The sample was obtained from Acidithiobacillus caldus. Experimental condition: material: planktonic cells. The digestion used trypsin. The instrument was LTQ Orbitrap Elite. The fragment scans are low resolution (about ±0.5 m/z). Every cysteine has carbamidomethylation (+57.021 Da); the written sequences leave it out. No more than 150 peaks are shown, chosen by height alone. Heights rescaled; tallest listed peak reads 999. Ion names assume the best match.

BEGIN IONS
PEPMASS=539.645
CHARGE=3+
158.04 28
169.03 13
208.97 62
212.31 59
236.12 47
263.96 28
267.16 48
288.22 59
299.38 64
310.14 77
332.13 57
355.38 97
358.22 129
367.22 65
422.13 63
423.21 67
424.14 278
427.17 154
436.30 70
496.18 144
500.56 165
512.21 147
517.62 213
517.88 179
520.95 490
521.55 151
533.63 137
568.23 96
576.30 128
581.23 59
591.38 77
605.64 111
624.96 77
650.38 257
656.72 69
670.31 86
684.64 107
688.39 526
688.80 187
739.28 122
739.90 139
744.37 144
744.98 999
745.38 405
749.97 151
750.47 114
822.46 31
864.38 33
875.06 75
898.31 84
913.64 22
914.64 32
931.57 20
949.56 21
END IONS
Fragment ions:
650.38 → y5
517.62 → y8++ +RLD
688.39 → y12++
744.98 → y13++ +L
299.38 → b3 +KLG
739.28 → b7
427.17 → b8++ +L
576.30 → b11++ +DLA
158.04 → y1-NH3
949.56 → b9-H2O
533.63 → precursor-H2O+++
Hits:
1) KLGGNIRLDLAQYR [0.99]
Mods: none | Calculated mass: 1615.9158 Da | Intensity explained: 36% | Protein match: ATP synthase subunit alpha (atpA, A0A1E7YX58) | Residues: 389-402